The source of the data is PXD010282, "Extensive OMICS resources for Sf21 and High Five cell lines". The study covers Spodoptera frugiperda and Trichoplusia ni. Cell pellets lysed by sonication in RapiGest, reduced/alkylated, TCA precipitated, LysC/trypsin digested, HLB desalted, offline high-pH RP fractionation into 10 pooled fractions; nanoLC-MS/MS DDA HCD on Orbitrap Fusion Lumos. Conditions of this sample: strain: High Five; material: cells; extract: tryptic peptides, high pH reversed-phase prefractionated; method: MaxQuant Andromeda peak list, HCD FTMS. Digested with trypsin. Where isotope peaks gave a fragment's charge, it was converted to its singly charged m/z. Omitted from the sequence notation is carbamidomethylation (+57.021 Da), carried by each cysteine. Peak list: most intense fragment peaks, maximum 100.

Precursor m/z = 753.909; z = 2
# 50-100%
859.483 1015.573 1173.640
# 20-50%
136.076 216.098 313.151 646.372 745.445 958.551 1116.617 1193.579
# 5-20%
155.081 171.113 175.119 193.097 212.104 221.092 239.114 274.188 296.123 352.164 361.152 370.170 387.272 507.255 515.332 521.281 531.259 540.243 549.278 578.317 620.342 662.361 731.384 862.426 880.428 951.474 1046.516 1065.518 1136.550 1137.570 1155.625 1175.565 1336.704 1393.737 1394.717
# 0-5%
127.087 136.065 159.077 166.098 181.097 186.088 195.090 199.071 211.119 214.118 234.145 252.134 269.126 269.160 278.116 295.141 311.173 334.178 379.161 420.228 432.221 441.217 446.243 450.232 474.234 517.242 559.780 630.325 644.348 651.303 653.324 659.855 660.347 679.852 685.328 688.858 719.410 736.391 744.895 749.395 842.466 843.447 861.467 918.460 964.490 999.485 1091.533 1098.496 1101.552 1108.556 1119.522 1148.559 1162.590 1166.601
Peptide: LGYGTGVNVMQLVR 99%
Modifications: none | Chemical formula: C66H111N19O19S | Explained intensity: 62% | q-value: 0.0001 | Observed mass: 1505.803 Da | Order not fixed by the main ion series: none
Peak assignments: 859.483 = y7, 1015.573 = y9, 1173.640 = y11, 646.372 = y5, 136.076 = imm Y, 1116.617 = y10, 958.551 = y8, 216.098 = int(GTG), 745.445 = y6, 175.119 = y1, 515.332 = y4, 1155.625 = y11-H2O, 531.259 = b6-H2O, 1393.737 = y13, 1336.704 = y12, 221.092 = int(GY), 171.113 = b2, 274.188 = y2, 193.097 = int(GY-CO), 387.272 = y3, 578.317 = y11-H2O 2+, 659.855 = y12-H2O 2+, 278.116 = int(GYG), 474.234 = b5-H2O, 159.077 = int(GT), 379.161 = int(GYGT), 688.858 = y13-NH3 2+, 630.325 = b7-H2O, 334.178 = b3, 660.347 = y12-NH3 2+, 214.118 = int(VN)